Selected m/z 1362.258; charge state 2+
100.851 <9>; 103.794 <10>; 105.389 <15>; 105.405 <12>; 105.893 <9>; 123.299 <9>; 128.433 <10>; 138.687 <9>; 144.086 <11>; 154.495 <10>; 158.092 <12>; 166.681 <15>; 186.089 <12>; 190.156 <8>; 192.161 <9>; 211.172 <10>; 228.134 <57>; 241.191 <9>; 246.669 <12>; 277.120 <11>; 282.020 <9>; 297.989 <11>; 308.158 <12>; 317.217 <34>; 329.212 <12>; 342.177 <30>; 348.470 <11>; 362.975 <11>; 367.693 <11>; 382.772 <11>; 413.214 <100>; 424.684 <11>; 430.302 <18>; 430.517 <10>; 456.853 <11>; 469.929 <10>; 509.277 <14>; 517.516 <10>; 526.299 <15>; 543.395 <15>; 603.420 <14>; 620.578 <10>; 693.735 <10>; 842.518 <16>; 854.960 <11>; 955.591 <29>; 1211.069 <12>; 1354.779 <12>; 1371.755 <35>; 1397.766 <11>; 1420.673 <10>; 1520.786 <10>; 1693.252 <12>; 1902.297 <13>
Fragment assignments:
317.217	y3 +GLK
430.302	y4 +L
543.395	y5 +L
842.518	y8 +GNQ
955.591	y9 +L
1371.755	y13
228.134	b2 +NL
342.177	b3 +N
413.214	b4 +A
526.299	b5 +I
509.277	b5-NH3
158.092	int(NA-CO)
186.089	int(NA)
Shortlist:
1. NLNAIQTVSGILQGPFDLGNQLLGLK (confidence 90%)
PTMs: none | Matched intensity: 47% | Cleavages seen: 10 of 25 | Species: Homo sapiens | Neutral mass: 2722.501 Da | Order not shown by the fragments: N1-L2, Q6-Q13, G14-D17, G19-Q21, G24-K26

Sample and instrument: The sample derives from Homo sapiens. Recorded for this sample: clinical group: histologically normal; time: fetal; material: heart; extract: SDS-PAGE gel protein fractionation; method: gel fractionation, LTQ Orbitrap Velos; fraction: 06. Digestion protease: trypsin. Precursors were fragmented using HCD.